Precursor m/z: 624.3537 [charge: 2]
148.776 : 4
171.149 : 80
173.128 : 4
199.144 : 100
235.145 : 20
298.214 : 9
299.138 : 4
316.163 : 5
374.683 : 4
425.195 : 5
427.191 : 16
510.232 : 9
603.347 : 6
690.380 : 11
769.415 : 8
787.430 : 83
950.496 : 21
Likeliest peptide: VVVYPSNQTLK, probability 99%
Formula: C57H94N14O17
Calculated mass: 1246.6921 Da
Mass error: +0.6 ppm
Intensity explained: 87%
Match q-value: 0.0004
Taxon: Homo sapiens
Interpreted peaks:
ion	m/z
b2	199.144
y7	787.430
a2	171.149
y8	950.496
int(PSNQ)	427.191
y6	690.380
b3	298.214
y7-H2O	769.415
y5	603.347
int(PSN)	299.138

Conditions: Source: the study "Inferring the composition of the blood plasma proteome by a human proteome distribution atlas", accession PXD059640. Organism: Homo sapiens. Digestion: trypsin. The instrument was Q Exactive, and the fragmentation method was HCD.